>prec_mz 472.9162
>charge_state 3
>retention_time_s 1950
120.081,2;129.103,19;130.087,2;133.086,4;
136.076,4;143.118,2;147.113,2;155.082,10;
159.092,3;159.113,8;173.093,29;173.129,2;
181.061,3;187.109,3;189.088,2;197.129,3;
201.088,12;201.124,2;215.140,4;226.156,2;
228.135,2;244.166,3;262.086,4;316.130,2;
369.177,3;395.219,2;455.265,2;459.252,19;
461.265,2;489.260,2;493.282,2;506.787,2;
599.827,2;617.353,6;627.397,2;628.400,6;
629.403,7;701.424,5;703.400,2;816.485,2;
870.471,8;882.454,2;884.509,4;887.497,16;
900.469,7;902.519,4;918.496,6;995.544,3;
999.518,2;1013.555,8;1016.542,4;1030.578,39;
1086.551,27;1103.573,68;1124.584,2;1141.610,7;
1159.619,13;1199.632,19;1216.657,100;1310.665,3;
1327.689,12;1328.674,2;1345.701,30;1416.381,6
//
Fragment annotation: y9 at 1216.657, y8 at 1103.573, y10 at 1345.701, a2 at 173.093, y8-NH3 at 1086.551, y9-NH3 at 1199.632, y6 at 887.497, b2 at 201.088, y10-H2O at 1327.689, y6-NH3 at 870.471, y4 at 617.353, y7 at 1016.542, Imm-W at 159.092, y10-NH3 at 1328.674, y9-H2O(2+) at 599.827, y7-NH3 at 999.518, internal-IS-CO at 173.129, y2-NH3 at 316.130, internal-IS at 201.124, y3 at 489.260
ID: AEISENRKRQW
Probability: 0.99
Calculated monoisotopic mass: 1415.7270 Da
Precursor mass error: -0.1 ppm
Share of listed intensity explained: 59%
Cleavages seen: 7 of 10
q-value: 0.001
Protein: Splicing regulator SDE2 (SDE2, Q6IQ49)
Protein's organism: Homo sapiens
Stretches of unproven order: N6-R7, R9-W11

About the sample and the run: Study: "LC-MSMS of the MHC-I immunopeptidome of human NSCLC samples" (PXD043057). Sample organism: Homo sapiens. Recorded for this sample: material: lung tumor tissue; clinical group: non-small cell lung carcinoma; extract: MHC class I immunoprecipitation (W6/32), eluted peptides. Enzyme: none (no digestion step). The mass spectrometer used for acquisition was orbitrap.